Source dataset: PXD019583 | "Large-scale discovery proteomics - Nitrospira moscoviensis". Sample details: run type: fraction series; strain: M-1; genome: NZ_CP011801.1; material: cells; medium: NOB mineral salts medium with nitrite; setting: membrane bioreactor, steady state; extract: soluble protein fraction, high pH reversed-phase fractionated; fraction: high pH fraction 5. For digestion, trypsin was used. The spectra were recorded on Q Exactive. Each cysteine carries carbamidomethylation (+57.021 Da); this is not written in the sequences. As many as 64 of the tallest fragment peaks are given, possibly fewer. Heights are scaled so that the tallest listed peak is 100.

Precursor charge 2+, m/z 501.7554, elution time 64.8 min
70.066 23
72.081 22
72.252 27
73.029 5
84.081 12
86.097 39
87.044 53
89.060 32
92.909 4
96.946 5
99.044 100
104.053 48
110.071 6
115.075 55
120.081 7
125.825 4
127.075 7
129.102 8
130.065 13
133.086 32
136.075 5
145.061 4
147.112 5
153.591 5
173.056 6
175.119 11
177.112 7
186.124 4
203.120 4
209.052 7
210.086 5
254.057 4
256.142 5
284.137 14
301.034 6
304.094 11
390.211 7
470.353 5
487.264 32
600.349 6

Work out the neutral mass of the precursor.
1001.496 Da, obtained as 2 × (m/z − 1.00728).

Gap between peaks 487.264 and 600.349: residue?
The distance between the peaks is 113.085, which fits the residue mass of leucine or isoleucine (L/I), 113.084.

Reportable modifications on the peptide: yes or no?
None.

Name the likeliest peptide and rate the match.
DGMVIPWGK, 99%

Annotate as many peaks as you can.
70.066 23 immonium P
72.081 22 immonium V
72.252 27 ?
73.029 5 ?
84.081 12 immonium K-NH3
86.097 39 immonium L/I
87.044 53 ?
89.060 32 ?
92.909 4 ?
96.946 5 ?
99.044 100 ?
104.053 48 immonium M
110.071 6 ?
115.075 55 ?
120.081 7 ?
125.825 4 ?
127.075 7 ?
129.102 8 y1-H2O
130.065 13 ?
133.086 32 ?
136.075 5 ?
145.061 4 a2
147.112 5 y1
153.591 5 ?
173.056 6 b2
175.119 11 ?
177.112 7 ?
186.124 4 y2-H2O
203.120 4 ?
209.052 7 ?
210.086 5 ?
254.057 4 ?
256.142 5 ?
284.137 14 ?
301.034 6 ?
304.094 11 b3
390.211 7 y3
470.353 5 ?
487.264 32 y4
600.349 6 y5

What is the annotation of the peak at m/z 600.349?
m/z 600.349 is due to y5, that is, the last 5 residues (IPWGK), charge 1+.